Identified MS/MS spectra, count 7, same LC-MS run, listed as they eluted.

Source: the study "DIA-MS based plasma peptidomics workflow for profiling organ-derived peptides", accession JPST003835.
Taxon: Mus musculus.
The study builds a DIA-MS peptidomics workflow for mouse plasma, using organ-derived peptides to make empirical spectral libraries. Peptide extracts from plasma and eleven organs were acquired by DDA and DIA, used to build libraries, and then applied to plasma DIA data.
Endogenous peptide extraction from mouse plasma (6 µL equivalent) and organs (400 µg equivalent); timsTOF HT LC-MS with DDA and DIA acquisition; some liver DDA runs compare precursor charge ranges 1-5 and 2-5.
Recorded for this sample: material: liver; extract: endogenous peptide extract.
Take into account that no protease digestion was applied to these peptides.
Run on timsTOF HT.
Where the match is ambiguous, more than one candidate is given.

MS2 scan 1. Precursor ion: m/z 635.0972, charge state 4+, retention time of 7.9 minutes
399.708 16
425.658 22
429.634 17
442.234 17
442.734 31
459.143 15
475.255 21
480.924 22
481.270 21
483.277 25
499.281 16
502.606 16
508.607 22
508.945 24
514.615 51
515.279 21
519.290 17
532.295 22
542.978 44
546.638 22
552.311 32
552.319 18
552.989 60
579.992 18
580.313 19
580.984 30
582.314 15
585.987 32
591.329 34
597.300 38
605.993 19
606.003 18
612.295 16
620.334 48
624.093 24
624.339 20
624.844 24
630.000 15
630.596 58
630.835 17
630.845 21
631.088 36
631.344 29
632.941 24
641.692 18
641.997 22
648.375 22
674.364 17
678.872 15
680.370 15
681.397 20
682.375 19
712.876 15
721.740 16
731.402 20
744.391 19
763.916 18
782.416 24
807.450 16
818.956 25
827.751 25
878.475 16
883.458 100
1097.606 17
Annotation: 597.300 y5, 782.416 y7, 883.458 y8, 442.234 y8^2, 1097.606 y10, 678.872 y12^2, 807.450 y14^2, 624.339 y16^3, 591.329 b10^2, 480.924 b12^3, 514.615 b13^3, 552.311 b14^3, 878.475 b15^2, 585.987 b15^3, 582.314 b10-H2O^2, 818.956 b14-H2O^2, 630.596 parent-H2O^4, 630.835 parent-NH3^4, 515.279 EKKE internal, 630.845 parent-H2O^4 13C, 631.088 parent-NH3^4 13C, 631.344 parent-NH3^4 13C2
Rank 1: RARPDAEKKEMKTITGKTFSSR
Est. probability: 90%

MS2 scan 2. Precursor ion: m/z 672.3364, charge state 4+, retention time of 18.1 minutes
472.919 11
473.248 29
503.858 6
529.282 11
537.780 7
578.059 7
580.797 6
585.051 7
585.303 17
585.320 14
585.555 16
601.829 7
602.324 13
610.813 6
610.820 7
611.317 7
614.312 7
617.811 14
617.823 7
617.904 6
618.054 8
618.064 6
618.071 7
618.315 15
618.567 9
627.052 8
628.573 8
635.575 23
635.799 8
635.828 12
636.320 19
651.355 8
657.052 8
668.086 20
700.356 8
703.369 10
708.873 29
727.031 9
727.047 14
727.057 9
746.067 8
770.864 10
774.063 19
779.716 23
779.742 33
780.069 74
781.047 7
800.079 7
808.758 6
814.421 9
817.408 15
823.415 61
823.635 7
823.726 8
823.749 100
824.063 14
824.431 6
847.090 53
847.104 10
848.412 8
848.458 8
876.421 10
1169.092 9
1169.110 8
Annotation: 635.799 y12^2, 537.780 b9^2, 601.829 b10^2, 651.355 b11^2, 708.873 b12^2, 472.919 b12^3, 703.369 b18^3, 727.047 b19^3, 1169.092 b21^2, 779.742 b21^3, 823.415 b22^3, 847.090 b23^3, 700.356 b12-NH3^2, 668.086 parent-NH3^4, 780.069 b21^3 13C, 823.749 b22^3 13C
Rank 1: KKNNRFNDGKVDPAGRYFAGTMAE
Est. probability: 90%

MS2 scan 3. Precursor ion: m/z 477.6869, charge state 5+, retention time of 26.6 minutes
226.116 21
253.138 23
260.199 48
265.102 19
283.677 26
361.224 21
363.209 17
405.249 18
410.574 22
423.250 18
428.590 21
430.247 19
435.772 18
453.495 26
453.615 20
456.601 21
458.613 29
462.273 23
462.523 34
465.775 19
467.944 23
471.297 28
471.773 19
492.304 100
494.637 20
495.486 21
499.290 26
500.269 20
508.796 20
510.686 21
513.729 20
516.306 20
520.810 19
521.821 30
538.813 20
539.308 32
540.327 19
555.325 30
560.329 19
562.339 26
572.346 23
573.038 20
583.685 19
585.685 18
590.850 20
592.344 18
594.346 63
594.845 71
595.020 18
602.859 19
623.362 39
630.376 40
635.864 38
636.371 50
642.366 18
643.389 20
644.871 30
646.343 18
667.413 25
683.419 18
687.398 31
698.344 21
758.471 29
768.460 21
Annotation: 260.199 y2, 630.376 y5, 758.471 y6, 492.304 y8^2, 594.346 b9^2, 644.871 b10^2, 430.247 b10^3, 467.944 b11^3, 585.685 b14^3, 623.362 b15^3, 499.290 y4-H2O, 500.269 y4-NH3, 540.327 y9-NH3^2, 590.850 y10-NH3^2, 635.864 b10-H2O^2, 594.845 b9^2 13C, 636.371 b10-H2O^2 13C
Rank 1: ARRLQFWTKTLPQKIQELK
Est. probability: 90%

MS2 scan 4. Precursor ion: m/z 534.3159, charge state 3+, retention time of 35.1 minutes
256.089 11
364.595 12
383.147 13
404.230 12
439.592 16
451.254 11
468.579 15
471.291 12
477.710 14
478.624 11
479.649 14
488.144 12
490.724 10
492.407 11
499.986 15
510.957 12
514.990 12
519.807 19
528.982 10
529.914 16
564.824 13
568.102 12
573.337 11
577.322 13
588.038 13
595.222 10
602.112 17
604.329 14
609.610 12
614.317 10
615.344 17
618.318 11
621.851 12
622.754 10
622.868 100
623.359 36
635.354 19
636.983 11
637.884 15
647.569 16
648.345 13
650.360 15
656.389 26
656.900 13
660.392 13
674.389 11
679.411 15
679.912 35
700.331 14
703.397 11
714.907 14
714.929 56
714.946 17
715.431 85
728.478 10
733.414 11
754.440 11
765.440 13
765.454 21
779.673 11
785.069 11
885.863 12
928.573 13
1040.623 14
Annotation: 622.868 y11^2, 679.411 y12^2, 714.929 y13^2, 765.454 y14^2, 674.389 b7, 715.431 y13^2 13C
Rank 1: ATALGFLAHKRGLFV
Est. probability: 90%

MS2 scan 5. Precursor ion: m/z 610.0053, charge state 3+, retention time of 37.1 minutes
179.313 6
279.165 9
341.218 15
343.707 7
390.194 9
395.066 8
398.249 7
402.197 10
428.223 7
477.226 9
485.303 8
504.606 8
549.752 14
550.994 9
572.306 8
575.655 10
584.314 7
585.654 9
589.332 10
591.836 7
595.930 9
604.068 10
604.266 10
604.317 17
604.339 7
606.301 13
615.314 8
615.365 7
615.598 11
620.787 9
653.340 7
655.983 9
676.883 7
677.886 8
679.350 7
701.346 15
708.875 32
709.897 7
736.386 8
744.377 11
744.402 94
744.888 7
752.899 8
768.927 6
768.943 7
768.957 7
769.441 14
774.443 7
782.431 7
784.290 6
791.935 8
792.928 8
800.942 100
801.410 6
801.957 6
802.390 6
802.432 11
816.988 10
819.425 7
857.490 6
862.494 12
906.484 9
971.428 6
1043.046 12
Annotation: 343.707 y6^2, 708.875 y13^2, 744.402 y14^2, 800.942 y15^2, 857.490 y16^2, 341.218 b3, 398.249 b8^2, 485.303 y4-NH3, 615.314 y11-NH3^2, 676.883 y13-CH4SO^2, 768.943 y15-CH4SO^2, 791.935 y15-H2O^2, 604.339 parent-NH3^3, 769.441 y15-CH4SO^2 13C
Rank 1: NLLAGLRGEAM[Oxidation]PSELKL
Est. probability: 90%

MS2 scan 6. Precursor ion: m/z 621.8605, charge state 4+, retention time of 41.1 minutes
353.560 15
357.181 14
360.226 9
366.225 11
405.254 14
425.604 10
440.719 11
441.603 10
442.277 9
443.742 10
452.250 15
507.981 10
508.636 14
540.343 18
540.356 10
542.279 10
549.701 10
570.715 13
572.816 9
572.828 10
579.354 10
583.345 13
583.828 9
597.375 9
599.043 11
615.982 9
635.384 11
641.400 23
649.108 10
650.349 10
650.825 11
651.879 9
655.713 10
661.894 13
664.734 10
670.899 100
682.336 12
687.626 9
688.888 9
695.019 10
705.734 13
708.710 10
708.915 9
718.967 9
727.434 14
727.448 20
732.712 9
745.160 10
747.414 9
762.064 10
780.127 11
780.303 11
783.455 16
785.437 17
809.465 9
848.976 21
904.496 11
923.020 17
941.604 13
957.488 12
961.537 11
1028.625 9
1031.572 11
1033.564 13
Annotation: 635.384 y12^2, 670.899 y13^2, 727.434 y14^2, 848.976 y16^2, 540.356 b6, 641.400 b7, 452.250 b9^2, 1031.572 b10, 572.816 b11^2, 747.414 b22^3, 661.894 y13-H2O^2, 443.742 b9-NH3^2
Rank 1: AGGKILTFDQLALESPKGRGTVLL
Est. probability: 90%

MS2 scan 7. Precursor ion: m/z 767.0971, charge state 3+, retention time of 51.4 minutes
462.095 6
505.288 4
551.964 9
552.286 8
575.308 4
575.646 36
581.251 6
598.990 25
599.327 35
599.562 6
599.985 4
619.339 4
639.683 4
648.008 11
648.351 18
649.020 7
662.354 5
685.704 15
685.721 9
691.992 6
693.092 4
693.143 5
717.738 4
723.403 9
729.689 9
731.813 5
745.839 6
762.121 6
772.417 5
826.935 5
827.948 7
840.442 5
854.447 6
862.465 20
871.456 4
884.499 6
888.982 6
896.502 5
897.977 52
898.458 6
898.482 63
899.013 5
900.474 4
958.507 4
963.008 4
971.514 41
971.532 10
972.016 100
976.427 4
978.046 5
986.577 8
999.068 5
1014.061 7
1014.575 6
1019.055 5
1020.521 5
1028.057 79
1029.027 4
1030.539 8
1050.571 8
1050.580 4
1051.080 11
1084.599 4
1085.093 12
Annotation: 826.935 b16^2, 862.465 b17^2, 897.977 b18^2, 971.514 b19^2, 1028.057 b20^2, 1084.599 b21^2, 888.982 b18-H2O^2, 963.008 b19-NH3^2, 1019.055 b20-H2O^2, 898.482 b18^2 13C
Rank 1: AAFSKYLTARNTSLAGAAFLLL
Est. probability: 90%